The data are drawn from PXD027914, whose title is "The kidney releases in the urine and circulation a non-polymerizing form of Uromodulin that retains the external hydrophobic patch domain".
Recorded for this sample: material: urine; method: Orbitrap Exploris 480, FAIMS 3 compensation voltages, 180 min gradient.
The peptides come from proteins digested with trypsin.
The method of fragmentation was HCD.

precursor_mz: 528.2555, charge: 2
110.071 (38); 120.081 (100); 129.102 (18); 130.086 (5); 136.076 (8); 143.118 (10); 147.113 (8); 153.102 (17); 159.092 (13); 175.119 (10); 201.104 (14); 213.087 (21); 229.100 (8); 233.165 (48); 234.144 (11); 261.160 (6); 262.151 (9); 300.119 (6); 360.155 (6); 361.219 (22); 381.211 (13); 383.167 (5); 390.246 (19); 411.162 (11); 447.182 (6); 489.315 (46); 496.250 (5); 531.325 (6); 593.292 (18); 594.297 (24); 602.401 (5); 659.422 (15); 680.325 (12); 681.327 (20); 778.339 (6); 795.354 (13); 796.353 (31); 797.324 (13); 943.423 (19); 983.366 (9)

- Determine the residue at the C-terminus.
  Lysine, i.e. K.

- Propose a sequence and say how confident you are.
  LFDSPDFSK [almost certain]

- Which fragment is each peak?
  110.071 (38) ?; 120.081 (100) F immonium; 129.102 (18) y1-18; 130.086 (5) y1-17; 136.076 (8) ?; 143.118 (10) ?; 147.113 (8) y1; 153.102 (17) ?; 159.092 (13) ?; 175.119 (10) ?; 201.104 (14) ?; 213.087 (21) ?; 229.100 (8) ?; 233.165 (48) a2; 234.144 (11) y2; 261.160 (6) b2; 262.151 (9) ?; 300.119 (6) int(DSP); 360.155 (6) int(PDF); 361.219 (22) ?; 381.211 (13) y3; 383.167 (5) ?; 390.246 (19) ?; 411.162 (11) ?; 447.182 (6) ?; 489.315 (46) ?; 496.250 (5) ?; 531.325 (6) ?; 593.292 (18) y5; 594.297 (24) ?; 602.401 (5) ?; 659.422 (15) ?; 680.325 (12) y6; 681.327 (20) ?; 778.339 (6) ?; 795.354 (13) y7; 796.353 (31) ?; 797.324 (13) ?; 943.423 (19) ?; 983.366 (9) ?

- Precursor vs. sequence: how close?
  We calculate m/z 528.2558, so the error is -0.6 ppm.

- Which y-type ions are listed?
  y1, y2, y3, y5, y6 and y7.